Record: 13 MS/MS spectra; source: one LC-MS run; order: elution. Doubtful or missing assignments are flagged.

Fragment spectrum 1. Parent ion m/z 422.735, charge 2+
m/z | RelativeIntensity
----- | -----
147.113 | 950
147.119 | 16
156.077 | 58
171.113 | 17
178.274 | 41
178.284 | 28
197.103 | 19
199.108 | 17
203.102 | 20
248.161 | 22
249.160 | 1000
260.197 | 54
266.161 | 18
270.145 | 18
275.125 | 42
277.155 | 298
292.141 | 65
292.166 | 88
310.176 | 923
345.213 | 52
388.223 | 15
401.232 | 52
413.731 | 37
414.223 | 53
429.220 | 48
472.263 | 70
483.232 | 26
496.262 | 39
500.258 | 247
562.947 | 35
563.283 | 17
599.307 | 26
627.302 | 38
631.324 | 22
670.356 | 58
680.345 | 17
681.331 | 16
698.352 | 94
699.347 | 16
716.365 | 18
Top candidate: (+43.01)-RTQAPTK, 60%
What each peak is:
| m/z | ion |
|---|---|
| 147.113 | y1 |
| 500.258 | b4 |
| 698.352 | b6 |
| 472.263 | a4 |
| 414.223 | prec-NH3^2+ |
| 345.213 | y3 |
| 429.220 | b3 |
| 413.731 | prec-H2O^2+ |
| 483.232 | b4-NH3 |
| 248.161 | y2 |
| 270.145 | int(APT) |
| 680.345 | b6-H2O |
| 681.331 | b6-NH3 |

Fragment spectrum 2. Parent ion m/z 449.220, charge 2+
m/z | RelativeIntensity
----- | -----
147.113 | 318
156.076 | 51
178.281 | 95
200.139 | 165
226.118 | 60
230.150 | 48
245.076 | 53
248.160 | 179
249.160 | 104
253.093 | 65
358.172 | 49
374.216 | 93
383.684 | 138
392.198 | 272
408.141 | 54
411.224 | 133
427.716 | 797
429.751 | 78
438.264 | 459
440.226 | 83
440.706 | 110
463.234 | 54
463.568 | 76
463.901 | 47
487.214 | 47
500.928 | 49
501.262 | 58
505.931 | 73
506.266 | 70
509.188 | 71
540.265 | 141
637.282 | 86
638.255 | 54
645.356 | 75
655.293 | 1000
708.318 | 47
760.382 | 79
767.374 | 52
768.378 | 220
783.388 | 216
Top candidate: (+43.01)-AKDEYTK, 90%
What each peak is:
| m/z | ion |
|---|---|
| 655.293 | y5 |
| 147.113 | y1 |
| 392.198 | y6^2+ |
| 783.388 | y6 |
| 248.160 | y2 |
| 540.265 | y4 |
| 383.684 | y6-NH3^2+ |
| 411.224 | y3 |
| 440.706 | prec-NH3^2+ |
| 637.282 | y5-H2O |
| 509.188 | int(DEYT) |
| 226.118 | b2-NH3 |
| 408.141 | int(DEY) |
| 245.076 | int(DE) |
| 358.172 | b3 |
| 230.150 | y2-H2O |
| 487.214 | b4 |

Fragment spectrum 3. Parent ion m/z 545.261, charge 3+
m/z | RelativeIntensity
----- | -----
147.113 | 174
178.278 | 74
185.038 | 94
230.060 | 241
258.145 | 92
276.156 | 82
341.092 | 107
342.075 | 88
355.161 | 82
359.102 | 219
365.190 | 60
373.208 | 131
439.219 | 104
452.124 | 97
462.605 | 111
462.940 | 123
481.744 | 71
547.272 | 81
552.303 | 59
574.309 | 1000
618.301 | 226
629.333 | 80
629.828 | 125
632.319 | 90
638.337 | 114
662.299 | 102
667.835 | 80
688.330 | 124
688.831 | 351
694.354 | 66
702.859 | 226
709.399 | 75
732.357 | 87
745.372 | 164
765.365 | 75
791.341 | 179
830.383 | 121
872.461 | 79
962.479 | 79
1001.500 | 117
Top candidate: GSISRMPIEDSSPEK as its M+1 isotope, 35%
What each peak is:
| m/z | ion |
|---|---|
| 688.831 | y12^2+ M+1 |
| 791.341 | y7 |
| 147.113 | y1 |
| 373.208 | y3 |
| 688.330 | y12^2+ |
| 662.299 | y6 |
| 258.145 | b3 |
| 632.319 | b6 |
| 276.156 | y2 |
| 547.272 | y5 |
| 365.190 | b7^2+ |

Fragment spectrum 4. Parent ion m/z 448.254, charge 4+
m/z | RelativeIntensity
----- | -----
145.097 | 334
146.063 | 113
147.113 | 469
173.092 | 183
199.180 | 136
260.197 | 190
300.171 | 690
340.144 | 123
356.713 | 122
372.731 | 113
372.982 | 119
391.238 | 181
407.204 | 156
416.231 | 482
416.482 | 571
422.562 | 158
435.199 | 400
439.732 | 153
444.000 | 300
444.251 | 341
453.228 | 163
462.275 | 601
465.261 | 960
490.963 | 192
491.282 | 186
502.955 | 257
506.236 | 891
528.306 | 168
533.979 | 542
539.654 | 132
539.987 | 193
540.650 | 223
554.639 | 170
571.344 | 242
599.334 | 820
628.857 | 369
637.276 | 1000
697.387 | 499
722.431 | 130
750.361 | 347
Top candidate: unidentified

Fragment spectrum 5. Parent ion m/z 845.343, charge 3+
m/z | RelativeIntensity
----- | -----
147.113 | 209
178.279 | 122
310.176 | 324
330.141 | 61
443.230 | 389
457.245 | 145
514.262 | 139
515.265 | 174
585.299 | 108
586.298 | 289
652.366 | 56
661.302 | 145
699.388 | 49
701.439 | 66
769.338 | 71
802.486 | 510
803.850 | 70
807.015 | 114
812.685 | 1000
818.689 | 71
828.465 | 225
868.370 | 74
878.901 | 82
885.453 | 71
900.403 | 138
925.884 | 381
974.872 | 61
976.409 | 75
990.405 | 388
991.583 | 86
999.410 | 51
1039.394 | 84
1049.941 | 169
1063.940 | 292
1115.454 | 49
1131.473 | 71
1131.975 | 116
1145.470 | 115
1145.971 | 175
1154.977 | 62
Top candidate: LRTNREDC(+57.02)FESES(+79.97)EDEFYK, 90%; else LRTNREDC(+57.02)FES(+79.97)ESEDEFYK, 5%
Localization is not certain.
What each peak is for the first candidate:
| m/z | ion |
|---|---|
| 812.685 | prec-H3PO4^3+ |
| 443.230 | b7^2+ |
| 990.405 | b16-H3PO4^2+ |
| 925.884 | b15-H3PO4^2+ |
| 310.176 | y2 |
| 1063.940 | b17-H3PO4^2+ |
| 147.113 | y1 |
| 1145.971 | b18-H3PO4^2+ M+1 |
| 457.245 | y3 |
| 661.302 | b10^2+ |
| 1145.470 | b18-H3PO4^2+ |
| 1039.394 | b16^2+ |
| 868.370 | b14-H3PO4^2+ |
| 885.453 | b7 |
| 769.338 | b12^2+ |
| 803.850 | b13-H3PO4^2+ |
| 974.872 | b15^2+ |
| 1115.454 | y9-H3PO4 |

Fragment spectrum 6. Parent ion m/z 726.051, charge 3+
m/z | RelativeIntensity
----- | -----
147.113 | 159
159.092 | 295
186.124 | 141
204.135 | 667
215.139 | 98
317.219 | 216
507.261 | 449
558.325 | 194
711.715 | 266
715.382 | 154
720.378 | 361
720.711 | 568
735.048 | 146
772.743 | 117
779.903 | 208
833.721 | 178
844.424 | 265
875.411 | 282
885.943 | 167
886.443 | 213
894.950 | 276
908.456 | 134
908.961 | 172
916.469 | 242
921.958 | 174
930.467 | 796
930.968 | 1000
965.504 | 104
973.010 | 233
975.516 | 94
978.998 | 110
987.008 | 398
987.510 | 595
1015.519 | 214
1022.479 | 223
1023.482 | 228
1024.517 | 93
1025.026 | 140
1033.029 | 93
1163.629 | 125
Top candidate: unidentified

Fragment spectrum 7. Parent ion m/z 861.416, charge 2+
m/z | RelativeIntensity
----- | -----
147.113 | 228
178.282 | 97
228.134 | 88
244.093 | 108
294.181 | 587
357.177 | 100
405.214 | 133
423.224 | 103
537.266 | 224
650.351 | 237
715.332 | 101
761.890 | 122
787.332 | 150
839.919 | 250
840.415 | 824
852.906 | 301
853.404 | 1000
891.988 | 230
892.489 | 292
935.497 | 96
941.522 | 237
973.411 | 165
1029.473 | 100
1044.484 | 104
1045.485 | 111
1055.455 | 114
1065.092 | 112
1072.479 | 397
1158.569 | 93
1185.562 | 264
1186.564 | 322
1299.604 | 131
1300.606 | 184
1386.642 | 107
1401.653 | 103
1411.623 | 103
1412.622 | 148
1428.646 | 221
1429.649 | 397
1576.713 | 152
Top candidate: (+43.01)-SQQERDWVLNEFK, 85%
What each peak is:
| m/z | ion |
|---|---|
| 294.181 | y2 |
| 1072.479 | b8 |
| 1186.564 | b9 M+1 |
| 852.906 | prec-NH3^2+ |
| 1185.562 | b9 |
| 650.351 | y5 |
| 147.113 | y1 |
| 537.266 | y4 |
| 1428.646 | b11 |
| 1300.606 | b10 M+1 |
| 973.411 | b7 |
| 787.332 | b6 |
| 1412.622 | b11-NH3 M+1 |
| 405.214 | y3-H2O |
| 1299.604 | b10 |
| 1055.455 | b8-NH3 |
| 1045.485 | a8 M+1 |
| 1044.484 | a8 |
| 1411.623 | b11-NH3 |
| 423.224 | y3 |
| 357.177 | int(LNE) |
| 935.497 | y7 |

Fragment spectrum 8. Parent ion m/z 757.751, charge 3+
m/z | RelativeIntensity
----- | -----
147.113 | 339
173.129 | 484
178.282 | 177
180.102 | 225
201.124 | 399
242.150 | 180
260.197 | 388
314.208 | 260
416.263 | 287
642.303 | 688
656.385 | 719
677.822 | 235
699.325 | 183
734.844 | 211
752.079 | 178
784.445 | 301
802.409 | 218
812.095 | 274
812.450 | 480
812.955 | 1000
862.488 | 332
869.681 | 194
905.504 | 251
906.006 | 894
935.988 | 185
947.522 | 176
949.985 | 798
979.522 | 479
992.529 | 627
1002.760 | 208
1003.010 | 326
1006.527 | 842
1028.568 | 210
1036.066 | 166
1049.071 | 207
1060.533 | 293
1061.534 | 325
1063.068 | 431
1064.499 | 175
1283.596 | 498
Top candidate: SLLM(+15.99)SVGPIQSLQMLPQQRK as its M+1 isotope, 90%
What each peak is:
| m/z | ion |
|---|---|
| 812.955 | y14^2+ M+1 |
| 906.006 | y16^2+ M+1 |
| 656.385 | y5 |
| 173.129 | a2 |
| 812.450 | y14^2+ |
| 201.124 | b2 |
| 147.113 | y1 |
| 314.208 | b3 |
| 905.504 | y16^2+ |
| 1028.568 | y8 |

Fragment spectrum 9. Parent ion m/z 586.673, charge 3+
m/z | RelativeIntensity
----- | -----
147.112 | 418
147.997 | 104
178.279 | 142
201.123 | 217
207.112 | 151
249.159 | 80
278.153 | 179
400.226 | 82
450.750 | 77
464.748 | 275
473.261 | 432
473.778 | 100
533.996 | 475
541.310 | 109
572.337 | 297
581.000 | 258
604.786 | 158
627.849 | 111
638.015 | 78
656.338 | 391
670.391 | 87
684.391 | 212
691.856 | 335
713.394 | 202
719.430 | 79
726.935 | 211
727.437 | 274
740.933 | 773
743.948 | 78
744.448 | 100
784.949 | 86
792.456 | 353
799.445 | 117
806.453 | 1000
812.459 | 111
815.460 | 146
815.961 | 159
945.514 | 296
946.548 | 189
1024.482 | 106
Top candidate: (+43.01)-DLIRTAVGQTRLLMK, 65%
What each peak is:
| m/z | ion |
|---|---|
| 806.453 | b14^2+ |
| 740.933 | b13^2+ |
| 533.996 | y14^3+ |
| 147.112 | y1 |
| 581.000 | prec-NH3^3+ |
| 684.391 | b12^2+ |
| 713.394 | b6 |
| 946.548 | y8 |
| 278.153 | y2 |
| 627.849 | b11^2+ |
| 812.459 | b7 |
| 541.310 | b4 |
| 473.778 | y8^2+ |
| 744.448 | y6-NH3 |
| 743.948 | y13^2+ |

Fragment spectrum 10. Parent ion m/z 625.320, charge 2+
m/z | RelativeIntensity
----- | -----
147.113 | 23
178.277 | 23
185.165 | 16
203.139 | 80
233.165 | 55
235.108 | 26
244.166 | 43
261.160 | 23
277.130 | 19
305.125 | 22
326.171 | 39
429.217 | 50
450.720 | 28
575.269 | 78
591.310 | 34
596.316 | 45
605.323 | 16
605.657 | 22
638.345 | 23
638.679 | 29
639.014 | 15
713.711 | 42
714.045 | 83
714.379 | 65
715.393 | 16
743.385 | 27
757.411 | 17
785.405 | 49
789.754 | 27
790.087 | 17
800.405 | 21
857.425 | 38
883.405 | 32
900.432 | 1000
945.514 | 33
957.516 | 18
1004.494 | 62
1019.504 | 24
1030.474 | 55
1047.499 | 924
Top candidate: (+43.01)-GGFNRPLDFIA, 85%
What each peak is:
| m/z | ion |
|---|---|
| 900.432 | b8 |
| 1047.499 | b9 |
| 203.139 | y2 |
| 575.269 | b5 |
| 1030.474 | b9-NH3 |
| 233.165 | int(FI-CO) |
| 785.405 | b7 |
| 326.171 | int(PLD) |
| 945.514 | y8 |
| 883.405 | b8-NH3 |
| 450.720 | b8^2+ |
| 1019.504 | a9 |
| 261.160 | int(FI) |
| 305.125 | b3 |
| 277.130 | a3 |
| 757.411 | a7 |

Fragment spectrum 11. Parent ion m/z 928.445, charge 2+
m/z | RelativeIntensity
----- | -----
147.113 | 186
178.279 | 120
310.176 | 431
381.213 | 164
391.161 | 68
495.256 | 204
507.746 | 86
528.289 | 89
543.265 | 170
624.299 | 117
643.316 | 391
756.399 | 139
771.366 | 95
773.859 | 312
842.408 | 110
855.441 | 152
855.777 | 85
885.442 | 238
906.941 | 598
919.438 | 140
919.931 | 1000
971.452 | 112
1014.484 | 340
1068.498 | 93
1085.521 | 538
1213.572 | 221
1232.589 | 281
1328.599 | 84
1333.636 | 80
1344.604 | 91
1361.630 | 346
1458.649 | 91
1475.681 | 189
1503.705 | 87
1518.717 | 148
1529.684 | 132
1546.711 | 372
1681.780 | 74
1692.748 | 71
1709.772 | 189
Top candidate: (+43.01)-SRLQDLEEAFENAYK, 60%
What each peak is:
| m/z | ion |
|---|---|
| 919.931 | prec-NH3^2+ |
| 1085.521 | b9 |
| 310.176 | y2 |
| 643.316 | b5 |
| 1546.711 | b13 |
| 1361.630 | b11 |
| 1014.484 | b8 |
| 773.859 | b13^2+ |
| 1232.589 | b10 |
| 885.442 | b7 |
| 1213.572 | y10 |
| 495.256 | y4 |
| 1709.772 | b14 |
| 1475.681 | b12 |
| 147.113 | y1 |
| 543.265 | b9^2+ |
| 381.213 | y3 |
| 1518.717 | a13 |
| 919.438 | prec-H2O^2+ |
| 756.399 | b6 |
| 1529.684 | b13-NH3 |
| 624.299 | y5 |
| 971.452 | y8 |
| 842.408 | y7 |
| 771.366 | y6 |
| 1068.498 | b9-NH3 |
| 1344.604 | b11-NH3 |
| 1458.649 | b12-NH3 |
| 528.289 | b4 |
| 507.746 | b8^2+ |
| 1328.599 | y11 |
| 1333.636 | a11 |
| 1681.780 | a14 |
| 1692.748 | b14-NH3 |
| 391.161 | int(FEN) |

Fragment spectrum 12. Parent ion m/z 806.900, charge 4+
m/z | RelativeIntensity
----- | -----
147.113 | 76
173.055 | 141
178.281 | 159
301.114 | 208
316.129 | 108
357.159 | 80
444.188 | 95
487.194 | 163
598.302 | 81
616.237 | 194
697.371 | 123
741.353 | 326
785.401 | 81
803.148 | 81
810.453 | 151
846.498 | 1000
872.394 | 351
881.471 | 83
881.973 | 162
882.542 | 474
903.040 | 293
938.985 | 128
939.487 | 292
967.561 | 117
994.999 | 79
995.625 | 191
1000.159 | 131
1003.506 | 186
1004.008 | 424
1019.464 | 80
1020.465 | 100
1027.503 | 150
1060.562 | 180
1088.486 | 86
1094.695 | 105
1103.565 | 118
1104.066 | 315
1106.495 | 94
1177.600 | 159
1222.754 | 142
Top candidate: (+43.01)-ERPVSEMFSLEDSIIEREMMIRNLEK, 30%
What each peak is:
| m/z | ion |
|---|---|
| 1004.008 | y16^2+ M+1 |
| 872.394 | b7 |
| 741.353 | b6 |
| 1003.506 | y16^2+ |
| 881.973 | y14^2+ M+1 |
| 173.055 | b1 |
| 938.985 | y15^2+ |
| 1103.565 | y18^2+ |
| 1020.465 | b8 M+1 |
| 1106.495 | b9 |
| 1088.486 | b9-H2O |
| 881.471 | y14^2+ |
| 1019.464 | b8 |
| 994.999 | y16-NH3^2+ |
| 147.113 | y1 |

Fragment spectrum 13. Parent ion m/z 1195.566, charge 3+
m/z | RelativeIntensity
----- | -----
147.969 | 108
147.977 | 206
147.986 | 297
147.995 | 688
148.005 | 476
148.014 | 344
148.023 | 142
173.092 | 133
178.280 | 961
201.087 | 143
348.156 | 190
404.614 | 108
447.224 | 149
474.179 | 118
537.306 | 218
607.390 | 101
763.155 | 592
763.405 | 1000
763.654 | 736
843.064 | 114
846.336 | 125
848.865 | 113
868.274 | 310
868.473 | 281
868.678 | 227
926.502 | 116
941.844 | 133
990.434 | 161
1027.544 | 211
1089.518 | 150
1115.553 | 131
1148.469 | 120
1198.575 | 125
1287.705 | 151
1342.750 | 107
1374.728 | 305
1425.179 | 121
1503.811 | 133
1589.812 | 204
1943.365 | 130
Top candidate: EAFVVEEEGVGETMTEEQSQSFLTEFINYIK as its M+1 isotope, 90%
What each peak is:
| m/z | ion |
|---|---|
| 1374.728 | y11 |
| 537.306 | y4 |
| 1027.544 | y8 |
| 1589.812 | y13 |
| 348.156 | b3 |
| 990.434 | b9 |
| 1287.705 | y10 |
| 1089.518 | b10 |
| 447.224 | b4 |
| 201.087 | b2 |
| 173.092 | a2 |
| 926.502 | y7 |

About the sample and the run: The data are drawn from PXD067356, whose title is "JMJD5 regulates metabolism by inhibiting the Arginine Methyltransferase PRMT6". Species in the dataset: Homo sapiens and Mus musculus. PAC digest on HILIC beads (KingFisher) with trypsin; nanoLC on 25 cm Aurora C18 column, 70 min gradient; Orbitrap Fusion Lumos, DIA mode (45 windows). Proteolysis: trypsin. Acquisition details: instrument Orbitrap Fusion Lumos, fragmentation HCD.